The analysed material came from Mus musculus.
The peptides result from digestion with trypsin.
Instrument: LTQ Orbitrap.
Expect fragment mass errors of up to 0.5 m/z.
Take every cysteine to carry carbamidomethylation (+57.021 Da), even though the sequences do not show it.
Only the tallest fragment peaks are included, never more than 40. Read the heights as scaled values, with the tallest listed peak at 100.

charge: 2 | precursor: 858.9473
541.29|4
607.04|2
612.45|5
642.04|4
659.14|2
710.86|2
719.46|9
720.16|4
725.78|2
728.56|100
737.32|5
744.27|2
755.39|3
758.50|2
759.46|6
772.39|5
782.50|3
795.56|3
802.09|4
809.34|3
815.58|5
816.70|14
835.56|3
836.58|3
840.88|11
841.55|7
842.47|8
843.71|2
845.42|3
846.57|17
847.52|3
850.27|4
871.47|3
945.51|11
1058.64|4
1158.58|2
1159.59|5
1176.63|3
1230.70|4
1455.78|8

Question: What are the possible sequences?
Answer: NFPQATLVSFATTGEK(+6)
Estimated confidence: very strong

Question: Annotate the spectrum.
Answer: 728.56 y14 2+ | 846.57 y8 | 945.51 y9 | 719.46 y14-H2O 2+ | 1455.78 y14 | 759.46 y7 | 772.39 b7 | 612.45 y6 | 1230.70 y12 | 802.09 y15 2+ | 1058.64 y10 | 871.47 b8 | 847.52 y8 isotope | 755.39 b7-NH3 | 1176.63 b11 | 1158.58 b11-H2O